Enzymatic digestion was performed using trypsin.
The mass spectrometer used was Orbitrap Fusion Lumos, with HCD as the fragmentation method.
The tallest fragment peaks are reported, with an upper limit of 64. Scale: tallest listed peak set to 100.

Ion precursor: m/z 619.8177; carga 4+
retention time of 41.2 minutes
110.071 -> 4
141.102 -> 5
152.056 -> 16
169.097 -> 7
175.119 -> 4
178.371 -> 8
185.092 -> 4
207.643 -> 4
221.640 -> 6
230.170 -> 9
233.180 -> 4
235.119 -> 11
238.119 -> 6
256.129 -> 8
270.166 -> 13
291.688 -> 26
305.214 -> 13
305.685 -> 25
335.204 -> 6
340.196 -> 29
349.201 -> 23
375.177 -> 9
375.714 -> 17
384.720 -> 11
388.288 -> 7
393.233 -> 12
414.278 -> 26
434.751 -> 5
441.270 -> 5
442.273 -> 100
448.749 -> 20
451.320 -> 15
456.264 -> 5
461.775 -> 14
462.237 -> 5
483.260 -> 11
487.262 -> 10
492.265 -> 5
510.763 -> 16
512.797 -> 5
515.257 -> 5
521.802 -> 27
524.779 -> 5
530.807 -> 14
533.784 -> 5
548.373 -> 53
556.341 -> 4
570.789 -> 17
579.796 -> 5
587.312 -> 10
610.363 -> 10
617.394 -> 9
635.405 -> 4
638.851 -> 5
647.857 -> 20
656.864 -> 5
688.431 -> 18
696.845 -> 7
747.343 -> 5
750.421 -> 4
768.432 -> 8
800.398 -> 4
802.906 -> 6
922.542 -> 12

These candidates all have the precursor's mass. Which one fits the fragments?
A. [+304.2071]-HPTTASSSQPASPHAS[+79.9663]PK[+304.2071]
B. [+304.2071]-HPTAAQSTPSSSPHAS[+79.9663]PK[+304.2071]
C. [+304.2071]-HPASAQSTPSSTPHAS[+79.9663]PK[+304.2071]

[+304.2071]-HPASAQSTPSSTPHAS[+79.9663]PK[+304.2071], labeled C. Match counts for b and y ions: 7 for A, 7 for B and 15 for C.

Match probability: 99%
Fragment assignments:
110.071  imm. H
141.102  int PA-CO
169.097  int PA
185.092  int PS
221.640  b1²⁺
235.119  int PH
238.119  int PAS-H2O
256.129  int PAS
270.166  b2²⁺
305.214  cleaved tag
305.685  b3²⁺
340.196  b4-H2O²⁺
349.201  b4²⁺
375.714  b5-H2O²⁺
384.720  b5²⁺
414.278  a1
442.273  b1
448.749  b6²⁺
451.320  y1
461.775  y6-H3PO4²⁺
462.237  y5²⁺
483.260  b7-H2O²⁺
492.265  b7²⁺
510.763  y6²⁺
533.784  b8-H2O²⁺
548.373  y2
610.363  b3
617.394  y3-H3PO4
647.857  y10-H3PO4²⁺
688.431  y4-H3PO4
696.845  y10²⁺
750.421  b5-H2O
768.432  b5
922.542  y6-H3PO4